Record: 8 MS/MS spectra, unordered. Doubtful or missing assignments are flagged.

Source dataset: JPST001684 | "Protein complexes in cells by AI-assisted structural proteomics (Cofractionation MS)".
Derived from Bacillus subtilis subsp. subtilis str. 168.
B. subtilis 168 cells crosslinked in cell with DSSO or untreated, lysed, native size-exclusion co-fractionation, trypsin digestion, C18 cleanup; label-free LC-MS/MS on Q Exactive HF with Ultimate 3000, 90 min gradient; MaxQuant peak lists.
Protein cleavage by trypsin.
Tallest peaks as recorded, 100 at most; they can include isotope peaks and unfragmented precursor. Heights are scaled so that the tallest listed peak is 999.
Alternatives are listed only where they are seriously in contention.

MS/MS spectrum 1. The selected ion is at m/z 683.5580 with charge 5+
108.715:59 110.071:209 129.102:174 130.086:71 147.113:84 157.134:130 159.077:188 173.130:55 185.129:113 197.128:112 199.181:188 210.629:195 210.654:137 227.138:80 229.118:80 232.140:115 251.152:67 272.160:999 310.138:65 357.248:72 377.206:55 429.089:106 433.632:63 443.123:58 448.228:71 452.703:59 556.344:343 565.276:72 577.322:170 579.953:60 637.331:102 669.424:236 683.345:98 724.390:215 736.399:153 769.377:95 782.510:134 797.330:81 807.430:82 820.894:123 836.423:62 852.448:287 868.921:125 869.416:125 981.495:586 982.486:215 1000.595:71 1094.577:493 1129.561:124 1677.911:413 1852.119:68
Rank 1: KVTNLLIVVSTHGEGEPPDNALSFHEFLHGR, 60%
Fragment annotation:
- H immonium, 110.071
- y(2), 232.140
- int. ALS, 272.160
- int. PPD, 310.138
- y(7) 2+, 448.228
- b(5), 556.344
- y(9) 2+, 565.276
- b(6), 669.424
- b(7), 782.510
- y(15) 2+, 868.921
- y(15) 2+ M+1, 869.416
- y(9), 1129.561
- b(16), 1677.911

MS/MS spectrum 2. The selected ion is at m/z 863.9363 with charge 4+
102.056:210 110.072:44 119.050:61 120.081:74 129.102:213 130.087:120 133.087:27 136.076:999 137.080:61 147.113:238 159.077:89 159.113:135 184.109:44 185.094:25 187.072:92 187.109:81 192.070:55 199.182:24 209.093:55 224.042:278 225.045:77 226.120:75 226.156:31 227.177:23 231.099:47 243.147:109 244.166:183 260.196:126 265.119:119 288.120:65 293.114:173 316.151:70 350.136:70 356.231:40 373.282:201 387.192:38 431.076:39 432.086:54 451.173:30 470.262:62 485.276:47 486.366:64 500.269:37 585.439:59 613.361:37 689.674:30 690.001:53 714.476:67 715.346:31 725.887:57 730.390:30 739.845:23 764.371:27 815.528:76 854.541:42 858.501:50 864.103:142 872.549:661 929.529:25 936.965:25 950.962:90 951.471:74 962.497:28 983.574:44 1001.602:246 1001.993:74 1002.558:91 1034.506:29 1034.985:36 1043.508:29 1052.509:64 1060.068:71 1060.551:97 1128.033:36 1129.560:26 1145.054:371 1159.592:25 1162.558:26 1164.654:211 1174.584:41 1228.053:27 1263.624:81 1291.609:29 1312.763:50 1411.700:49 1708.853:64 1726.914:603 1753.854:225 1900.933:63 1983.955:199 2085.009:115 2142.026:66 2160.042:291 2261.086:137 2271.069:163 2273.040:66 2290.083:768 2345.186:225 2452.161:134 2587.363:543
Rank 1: NKLENAKTETIAHC[+71.0371]EFTTGEYEGTEVILLK, 90%
Fragment annotation:
- E immonium, 102.056
- H immonium, 110.072
- F immonium, 120.081
- y(1)-H2O, 129.102
- y(1)-NH3, 130.087
- Y immonium, 136.076
- Y immonium M+1, 137.080
- y(1), 147.113
- int. TG, 159.077
- int. GE, 187.072
- int. IL-CO, 199.182
- b(2)-NH3, 226.120
- int. IL, 227.177
- int. TE, 231.099
- b(2), 243.147
- y(2), 260.196
- int. EY-CO, 265.119
- int. TGE, 288.120
- int. EY, 293.114
- int. GEY, 350.136
- b(3), 356.231
- y(3), 373.282
- int. GTEV, 387.192
- b(4), 485.276
- y(4), 486.366
- y(5), 585.439
- y(6), 714.476
- b(13) 2+, 725.887
- y(7), 815.528
- y(8)-H2O, 854.541
- y(8), 872.549
- b(16) 2+, 950.962
- b(16) 2+ M+1, 951.471
- y(9)-H2O, 983.574
- y(9), 1001.602
- y(17) 2+, 1001.993
- b(18)-NH3 2+, 1043.508
- b(20) 2+, 1145.054
- y(10), 1164.654
- b(15), 1753.854
- b(16), 1900.933
- b(17)-H2O, 1983.955
- b(18)-H2O, 2085.009
- b(19)-H2O, 2142.026
- b(19), 2160.042
- b(20)-H2O, 2271.069
- b(21), 2452.161

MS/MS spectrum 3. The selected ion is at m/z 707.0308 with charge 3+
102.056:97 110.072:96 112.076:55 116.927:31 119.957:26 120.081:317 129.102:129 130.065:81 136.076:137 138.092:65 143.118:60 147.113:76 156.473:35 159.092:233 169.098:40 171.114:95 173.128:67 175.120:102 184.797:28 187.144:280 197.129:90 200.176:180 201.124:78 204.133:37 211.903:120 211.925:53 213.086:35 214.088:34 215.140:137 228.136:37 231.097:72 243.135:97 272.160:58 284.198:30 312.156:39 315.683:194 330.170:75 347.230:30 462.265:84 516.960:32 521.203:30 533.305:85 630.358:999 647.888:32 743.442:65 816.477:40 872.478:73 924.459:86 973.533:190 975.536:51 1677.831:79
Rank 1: LSELEQM[+15.9949]WLTELPAVTSR, 98%
Fragment annotation:
- E immonium, 102.056
- int. AV-CO, 143.118
- W immonium, 159.092
- int. PA, 169.098
- int. AV, 171.114
- a(2), 173.128
- y(1), 175.120
- int. LT-CO, 187.144
- int. LT-H2O, 197.129
- b(2), 201.124
- int. TE-H2O, 213.086
- int. LT, 215.140
- int. TE, 231.097
- int. EL, 243.135
- int. AVT, 272.160
- b(3)-H2O, 312.156
- y(6) 2+, 315.683
- b(3), 330.170
- y(4), 462.265
- y(5), 533.305
- y(6), 630.358
- y(7), 743.442
- y(8), 872.478
- y(9), 973.533

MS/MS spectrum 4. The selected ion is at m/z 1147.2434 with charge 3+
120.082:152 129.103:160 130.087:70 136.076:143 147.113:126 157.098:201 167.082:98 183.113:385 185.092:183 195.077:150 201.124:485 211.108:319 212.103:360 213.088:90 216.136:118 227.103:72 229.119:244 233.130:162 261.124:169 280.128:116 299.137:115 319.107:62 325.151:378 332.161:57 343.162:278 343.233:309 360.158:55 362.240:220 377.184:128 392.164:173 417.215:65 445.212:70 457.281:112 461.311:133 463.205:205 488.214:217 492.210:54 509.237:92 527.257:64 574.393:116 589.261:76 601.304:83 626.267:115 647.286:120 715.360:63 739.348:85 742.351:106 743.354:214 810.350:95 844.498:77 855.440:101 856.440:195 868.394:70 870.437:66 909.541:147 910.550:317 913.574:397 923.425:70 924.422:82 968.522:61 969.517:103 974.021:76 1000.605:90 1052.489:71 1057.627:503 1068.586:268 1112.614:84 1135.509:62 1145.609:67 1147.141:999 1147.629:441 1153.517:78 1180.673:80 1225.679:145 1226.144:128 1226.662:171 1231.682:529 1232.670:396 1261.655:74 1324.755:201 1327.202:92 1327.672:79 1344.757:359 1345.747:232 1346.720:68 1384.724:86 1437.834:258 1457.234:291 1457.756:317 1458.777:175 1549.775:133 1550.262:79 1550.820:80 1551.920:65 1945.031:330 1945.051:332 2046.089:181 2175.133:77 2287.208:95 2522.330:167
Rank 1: EVNPSPYMAYLETPDFQIIC[+71.0371]GSPELLVSKK, 90%
Fragment annotation:
- F immonium, 120.082
- y(1)-H2O, 129.103
- y(1)-NH3, 130.087
- Y immonium, 136.076
- y(1), 147.113
- a(2), 201.124
- b(2)-H2O, 211.108
- b(2), 229.119
- int. NPS, 299.137
- int. C[+71.0371]GS, 319.107
- b(3)-H2O, 325.151
- b(3), 343.162
- int. PDF, 360.158
- y(3), 362.240
- int. PYM, 392.164
- int. PSPY, 445.212
- y(4), 461.311
- int. PYMA, 463.205
- int. PDFQ, 488.214
- b(5)-H2O, 509.237
- y(5), 574.393
- int. PYMAY, 626.267
- int. PSPYMA, 647.286
- int. PYMAYL, 739.348
- y(8), 913.574
- y(9), 1000.605
- y(10), 1057.627
- y(21) 2+, 1226.144
- y(11), 1231.682
- y(22) 2+, 1261.655
- y(23) 2+, 1327.202
- y(12), 1344.757
- y(25) 2+, 1457.234
- y(17), 1945.051
- y(18), 2046.089
- y(19), 2175.133
- y(22), 2522.330

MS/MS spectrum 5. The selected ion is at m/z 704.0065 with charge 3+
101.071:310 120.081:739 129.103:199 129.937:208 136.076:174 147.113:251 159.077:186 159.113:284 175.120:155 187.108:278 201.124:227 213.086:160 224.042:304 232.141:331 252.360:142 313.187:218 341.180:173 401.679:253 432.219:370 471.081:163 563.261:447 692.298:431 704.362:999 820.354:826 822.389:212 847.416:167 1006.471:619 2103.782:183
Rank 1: TGSIVSSNTSGISVQEMAEGR, 90%
Fragment annotation:
- Q immonium, 101.071
- b(2), 159.077
- int. VS-CO, 159.113
- y(1), 175.120
- int. VS, 187.108
- int. SI, 201.124
- y(2), 232.141
- b(4)-H2O, 341.180
- y(7)-H2O 2+, 401.679
- y(4), 432.219
- y(5), 563.261
- y(6), 692.298
- y(7), 820.354
- b(9), 847.416
- y(9), 1006.471

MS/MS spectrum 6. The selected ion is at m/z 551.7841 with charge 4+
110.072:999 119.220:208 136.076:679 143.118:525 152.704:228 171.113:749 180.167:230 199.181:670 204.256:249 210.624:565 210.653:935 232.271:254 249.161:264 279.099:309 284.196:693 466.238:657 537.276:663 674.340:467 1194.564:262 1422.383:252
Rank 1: IGLIYDVVHDELYHAFSGR, 90%
Fragment annotation:
- H immonium, 110.072
- Y immonium, 136.076
- a(2), 143.118
- b(2), 171.113
- int. YD, 279.099
- b(3), 284.196
- y(4), 466.238
- y(5), 537.276
- y(6), 674.340
- y(10), 1194.564

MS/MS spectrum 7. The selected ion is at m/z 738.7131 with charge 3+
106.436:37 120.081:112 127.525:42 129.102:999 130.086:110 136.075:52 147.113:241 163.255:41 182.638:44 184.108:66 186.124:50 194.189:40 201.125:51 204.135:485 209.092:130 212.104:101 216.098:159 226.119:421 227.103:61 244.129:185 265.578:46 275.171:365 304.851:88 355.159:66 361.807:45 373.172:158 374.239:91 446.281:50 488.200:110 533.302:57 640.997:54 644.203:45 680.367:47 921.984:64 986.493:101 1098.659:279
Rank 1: DKEDDVVEADIRGVVEAVAGK, 75%; alternatively DKEDDVVEADIRGVVEAAVGK, 15%
Fragment annotation for the leading candidate:
- y(1)-H2O, 129.102
- y(1)-NH3, 130.086
- y(1), 147.113
- y(2)-H2O, 186.124
- y(2), 204.135
- b(2)-H2O, 226.119
- b(2)-NH3, 227.103
- b(2), 244.129
- y(3), 275.171
- b(3)-H2O, 355.159
- b(3), 373.172
- y(4), 374.239
- b(4), 488.200
- y(11), 1098.659

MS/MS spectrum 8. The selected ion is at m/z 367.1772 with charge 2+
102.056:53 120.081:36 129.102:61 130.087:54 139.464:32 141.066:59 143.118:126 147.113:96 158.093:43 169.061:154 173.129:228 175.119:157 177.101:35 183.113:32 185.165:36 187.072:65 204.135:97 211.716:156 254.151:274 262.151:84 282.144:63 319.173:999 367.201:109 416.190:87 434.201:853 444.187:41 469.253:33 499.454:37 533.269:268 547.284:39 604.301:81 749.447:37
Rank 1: EGIDGSR, 99%
Fragment annotation:
- a(1), 102.056
- y(1)-NH3, 158.093
- b(2)-H2O, 169.061
- y(1), 175.119
- b(2), 187.072
- y(2), 262.151
- b(3)-H2O, 282.144
- y(3), 319.173
- y(4)-H2O, 416.190
- y(4), 434.201
- y(5), 547.284
- y(6), 604.301